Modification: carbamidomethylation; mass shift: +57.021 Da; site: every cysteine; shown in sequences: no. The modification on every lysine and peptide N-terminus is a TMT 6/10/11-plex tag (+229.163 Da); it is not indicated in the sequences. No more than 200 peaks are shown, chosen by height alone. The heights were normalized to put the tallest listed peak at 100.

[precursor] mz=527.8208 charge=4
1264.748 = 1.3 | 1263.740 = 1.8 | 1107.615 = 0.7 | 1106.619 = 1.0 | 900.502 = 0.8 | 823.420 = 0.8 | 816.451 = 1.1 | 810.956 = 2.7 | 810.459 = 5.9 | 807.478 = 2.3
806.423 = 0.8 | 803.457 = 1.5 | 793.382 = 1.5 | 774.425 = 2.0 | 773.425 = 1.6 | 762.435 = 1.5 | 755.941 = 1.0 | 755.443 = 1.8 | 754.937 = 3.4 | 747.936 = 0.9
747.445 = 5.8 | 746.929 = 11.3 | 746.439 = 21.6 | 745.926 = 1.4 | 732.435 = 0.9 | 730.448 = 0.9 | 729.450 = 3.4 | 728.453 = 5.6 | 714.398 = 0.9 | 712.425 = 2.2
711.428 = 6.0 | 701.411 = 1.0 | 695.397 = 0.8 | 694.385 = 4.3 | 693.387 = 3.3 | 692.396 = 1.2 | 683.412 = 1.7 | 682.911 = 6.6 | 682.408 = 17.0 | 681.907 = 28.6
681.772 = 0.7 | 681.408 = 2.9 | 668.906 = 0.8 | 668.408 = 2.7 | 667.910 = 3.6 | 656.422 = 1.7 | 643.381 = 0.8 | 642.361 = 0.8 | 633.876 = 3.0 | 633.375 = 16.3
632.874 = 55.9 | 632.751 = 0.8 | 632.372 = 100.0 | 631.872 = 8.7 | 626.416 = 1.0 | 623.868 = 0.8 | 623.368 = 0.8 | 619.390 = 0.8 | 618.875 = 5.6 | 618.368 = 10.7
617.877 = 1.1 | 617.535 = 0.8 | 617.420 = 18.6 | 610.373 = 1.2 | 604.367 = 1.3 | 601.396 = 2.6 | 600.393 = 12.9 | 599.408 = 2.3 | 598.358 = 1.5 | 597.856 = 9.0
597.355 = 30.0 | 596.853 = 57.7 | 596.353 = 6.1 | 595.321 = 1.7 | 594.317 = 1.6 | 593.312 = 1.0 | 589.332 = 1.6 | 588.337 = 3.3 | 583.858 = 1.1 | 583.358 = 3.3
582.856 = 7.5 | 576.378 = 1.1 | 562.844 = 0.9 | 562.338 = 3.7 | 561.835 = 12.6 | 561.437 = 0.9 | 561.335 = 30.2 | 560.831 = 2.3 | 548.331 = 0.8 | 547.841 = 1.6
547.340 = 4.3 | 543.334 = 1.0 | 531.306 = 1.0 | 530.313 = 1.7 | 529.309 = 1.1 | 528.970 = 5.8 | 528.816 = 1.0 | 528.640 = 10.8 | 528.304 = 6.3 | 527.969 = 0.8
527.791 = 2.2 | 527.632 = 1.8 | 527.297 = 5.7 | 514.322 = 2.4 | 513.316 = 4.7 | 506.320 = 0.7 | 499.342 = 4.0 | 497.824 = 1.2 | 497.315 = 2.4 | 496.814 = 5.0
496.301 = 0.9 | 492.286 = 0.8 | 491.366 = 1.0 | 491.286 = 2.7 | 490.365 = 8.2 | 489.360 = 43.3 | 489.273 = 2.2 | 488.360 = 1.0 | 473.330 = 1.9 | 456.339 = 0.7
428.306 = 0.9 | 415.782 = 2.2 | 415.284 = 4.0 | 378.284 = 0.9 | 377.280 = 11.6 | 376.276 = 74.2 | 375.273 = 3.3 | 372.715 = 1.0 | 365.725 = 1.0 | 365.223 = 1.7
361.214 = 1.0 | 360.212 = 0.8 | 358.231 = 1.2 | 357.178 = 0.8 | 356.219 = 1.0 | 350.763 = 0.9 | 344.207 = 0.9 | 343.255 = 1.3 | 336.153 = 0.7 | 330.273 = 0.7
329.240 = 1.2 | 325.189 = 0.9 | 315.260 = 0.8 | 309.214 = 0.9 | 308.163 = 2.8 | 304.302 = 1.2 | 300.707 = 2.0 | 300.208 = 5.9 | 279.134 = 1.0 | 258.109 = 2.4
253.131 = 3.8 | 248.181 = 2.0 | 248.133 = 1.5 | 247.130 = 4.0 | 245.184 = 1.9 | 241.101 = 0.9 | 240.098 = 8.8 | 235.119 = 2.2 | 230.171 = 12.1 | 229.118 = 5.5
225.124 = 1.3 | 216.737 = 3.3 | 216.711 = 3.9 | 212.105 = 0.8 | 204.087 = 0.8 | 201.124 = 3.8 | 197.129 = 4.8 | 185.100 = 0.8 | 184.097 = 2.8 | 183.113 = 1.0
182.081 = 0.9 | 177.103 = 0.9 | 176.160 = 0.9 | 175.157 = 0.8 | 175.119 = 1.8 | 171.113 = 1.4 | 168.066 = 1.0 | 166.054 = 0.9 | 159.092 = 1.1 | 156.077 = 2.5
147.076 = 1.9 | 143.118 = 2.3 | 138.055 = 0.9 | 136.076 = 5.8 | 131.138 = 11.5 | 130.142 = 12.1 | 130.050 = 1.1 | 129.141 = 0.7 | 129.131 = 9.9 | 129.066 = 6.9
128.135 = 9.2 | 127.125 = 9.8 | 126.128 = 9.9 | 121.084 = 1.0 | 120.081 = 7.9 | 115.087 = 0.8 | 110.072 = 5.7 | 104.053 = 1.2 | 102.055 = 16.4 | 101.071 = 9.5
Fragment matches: 376.276 (y1+), 489.360 (y2+), 245.184 (y2++), 617.420 (y3+), 309.214 (y3++), 343.255 (b1+), 350.763 (b2++), 415.284 (b3++), 496.814 (b4++), 561.335 (b5++), 596.853 (b6++), 1263.740 (b7+), 632.372 (b7++), 681.907 (b8++), 810.459 (b10++), 599.408 (y3-H2O+), 600.393 (y3-NH3+), 728.453 (y4-H2O+), 365.223 (y4-NH3++), 588.337 (b6-NH3++), 623.368 (b7-H2O++), 315.260 (a1+), 143.118 (internal-AV-CO), 171.113 (internal-AV), 201.124 (internal-VE-CO), 229.118 (internal-VE), 240.098 (internal-EQ-H2O), 258.109 (internal-EQ), 357.178 (internal-VEQ), 101.071 (Imm-Q), 102.055 (Imm-E), 136.076 (Imm-Y), 230.171 (whole tag), 126.128 (reporter), 127.125 (reporter), 128.135 (reporter), 129.131 (reporter), 129.141 (reporter), 130.142 (reporter), 131.138 (reporter), 241.101 (internal-EQ-H2O M+1), 365.725 (y4-NH3++ M+1), 377.280 (y1+ M+1), 378.284 (y1+ M+2), 415.782 (b3++ M+1), 490.365 (y2+ M+1), 491.366 (y2+ M+2), 497.315 (b4++ M+1), 561.835 (b5++ M+1), 562.338 (b5++ M+2), 562.844 (b5++ M+3), 597.355 (b6++ M+1), 597.856 (b6++ M+2), 598.358 (b6++ M+3), 601.396 (y3-NH3+ M+1), 623.868 (b7-H2O++ M+1), 632.874 (b7++ M+1), 633.375 (b7++ M+2), 633.876 (b7++ M+3), 682.408 (b8++ M+1), 682.911 (b8++ M+2), 683.412 (b8++ M+3), 729.450 (y4-H2O+ M+1), 730.448 (y4-H2O+ M+2), 810.956 (b10++ M+1), 1264.748 (b7+ M+1)
Assignment: LKEYEAAVEQLK (confidence 0.99)
Modified residues: only the fixed ones
Theoretical neutral mass: 2107.2497 Da
Precursor mass error: +2.1 ppm
Bond coverage: 11 of 11
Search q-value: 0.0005
Source protein: ATPase family AAA domain-containing protein 3A (Atad3a, Q3KRE0)
Precursor neutral mass: 2107.254 Da

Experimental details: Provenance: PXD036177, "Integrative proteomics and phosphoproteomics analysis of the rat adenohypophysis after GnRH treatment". The specimen is from Rattus norvegicus. The sample: material: adenohypophysis; multiplexed conditions: negative control and GnRH (gonadorelin) treated. Enzymatic digestion was performed using trypsin. The mass spectrometer used was Q Exactive HF, with HCD as the fragmentation method.